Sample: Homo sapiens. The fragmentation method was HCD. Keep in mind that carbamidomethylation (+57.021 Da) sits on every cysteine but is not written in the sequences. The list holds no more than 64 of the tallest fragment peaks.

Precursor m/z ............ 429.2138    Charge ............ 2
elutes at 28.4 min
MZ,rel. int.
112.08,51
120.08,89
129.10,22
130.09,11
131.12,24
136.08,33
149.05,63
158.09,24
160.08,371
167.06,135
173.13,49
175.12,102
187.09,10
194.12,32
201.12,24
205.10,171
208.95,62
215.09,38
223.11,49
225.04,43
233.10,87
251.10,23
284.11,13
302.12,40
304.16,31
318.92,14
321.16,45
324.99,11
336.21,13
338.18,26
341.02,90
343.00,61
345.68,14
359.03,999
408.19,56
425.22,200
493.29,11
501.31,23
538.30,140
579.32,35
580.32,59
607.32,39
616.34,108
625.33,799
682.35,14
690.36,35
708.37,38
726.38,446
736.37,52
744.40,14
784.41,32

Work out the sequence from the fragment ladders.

From precursor m/z 429.2138 and charge 2+, the neutral mass comes to 856.413 Da.

y series | from C-terminus | start H2O + H+ (19.018):
y1 175.12: +156.10 = R
y2 338.18: +163.06 = Y
y3 425.22: +87.04 = S
y4 538.30: +113.08 = L/I
y5 625.33: +87.03 = S
y6 726.38: +101.05 = T
How far from the last y ion to MH+? 131.04 = M

The match is MTSISYR (calculated mass 856.411 Da). These steps cannot tell L from I.

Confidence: almost certain, 99%
Peaks accounted for: 136.08 = imm. Y, 158.09 = y1-NH3, 173.13 = int. SI-CO, 175.12 = y1, 201.12 = int. SI, 205.10 = a2, 215.09 = b2-H2O, 223.11 = int. SY-CO, 233.10 = b2, 251.10 = int. SY, 302.12 = b3-H2O, 304.16 = y5-H2O 2+, 321.16 = y2-NH3, 338.18 = y2, 408.19 = y3-NH3, 425.22 = y3, 538.30 = y4, 607.32 = y5-H2O, 625.33 = y5, 708.37 = y6-H2O, 726.38 = y6